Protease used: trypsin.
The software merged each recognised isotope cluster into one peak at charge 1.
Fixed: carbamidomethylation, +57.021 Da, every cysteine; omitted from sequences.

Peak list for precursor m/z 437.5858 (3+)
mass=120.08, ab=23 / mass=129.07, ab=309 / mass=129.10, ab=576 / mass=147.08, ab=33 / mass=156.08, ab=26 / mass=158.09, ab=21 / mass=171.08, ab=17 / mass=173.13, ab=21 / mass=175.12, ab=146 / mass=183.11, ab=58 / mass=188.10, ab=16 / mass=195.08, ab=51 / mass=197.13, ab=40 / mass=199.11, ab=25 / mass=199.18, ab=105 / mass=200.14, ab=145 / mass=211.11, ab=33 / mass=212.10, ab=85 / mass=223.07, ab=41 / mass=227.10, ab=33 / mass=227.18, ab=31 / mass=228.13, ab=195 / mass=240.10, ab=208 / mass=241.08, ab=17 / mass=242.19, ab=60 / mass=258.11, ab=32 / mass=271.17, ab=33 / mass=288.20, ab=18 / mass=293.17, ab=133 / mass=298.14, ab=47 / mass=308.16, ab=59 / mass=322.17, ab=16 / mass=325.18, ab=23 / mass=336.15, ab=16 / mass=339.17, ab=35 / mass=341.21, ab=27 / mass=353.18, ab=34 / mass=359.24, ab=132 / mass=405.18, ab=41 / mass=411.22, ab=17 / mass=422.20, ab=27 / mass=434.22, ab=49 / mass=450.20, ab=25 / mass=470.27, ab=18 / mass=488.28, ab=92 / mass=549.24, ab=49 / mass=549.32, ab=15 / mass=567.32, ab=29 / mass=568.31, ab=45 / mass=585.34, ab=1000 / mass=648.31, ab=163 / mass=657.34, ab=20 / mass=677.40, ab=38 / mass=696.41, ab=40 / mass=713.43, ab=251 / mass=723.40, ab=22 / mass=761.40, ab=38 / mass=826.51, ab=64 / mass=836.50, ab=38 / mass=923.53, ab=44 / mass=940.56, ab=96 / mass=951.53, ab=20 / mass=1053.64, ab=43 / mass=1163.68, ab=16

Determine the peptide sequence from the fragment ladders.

The 3+ precursor ion, m/z 437.5858, has neutral mass 1309.736 Da.

The y ladder begins at 19.018 (water plus a proton) and is read from the C-terminus:
y1 175.12: +156.10 = R
y2 288.20: +113.08 = L/I
y3 359.24: +71.04 = A
y4 488.28: +129.04 = E
y5 585.34: +97.06 = P
y6 713.43: +128.09 = K
y7 826.51: +113.08 = L/I
y8 940.56: +114.05 = N
y9 1053.64: +113.08 = L/I
The whole peptide (MH+) lies 257.10 above the last y ion, matching perhaps A + W, or C(+57.02) + P, or E + Q (order unknown)

So far the sequence reads <gap 257.10>LNLKPEALR, with masses in place of the unread parts. Any L could be I.

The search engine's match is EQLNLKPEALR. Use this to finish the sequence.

Gap 257.10 -> EQ (257.101)
Calculated mass 1309.735 Da; observed 1309.736 Da.

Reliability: firm
Ions assigned:
mz,ion
158.09,y1-NH3
175.12,y1
199.11,internal PE-CO
200.14,internal LN-CO
227.10,internal PE
228.13,internal LN
240.10,b2-H2O
241.08,b2-NH3
242.19,internal LK
258.11,b2
271.17,y2-NH3
288.20,y2
293.17,y5 2+
298.14,internal PEA
353.18,b3-H2O
359.24,y3
411.22,internal PEAL
470.27,y4-H2O
488.28,y4
567.32,y5-H2O
568.31,y5-NH3
585.34,y5
696.41,y6-NH3
713.43,y6
826.51,y7
923.53,y8-NH3
940.56,y8
1053.64,y9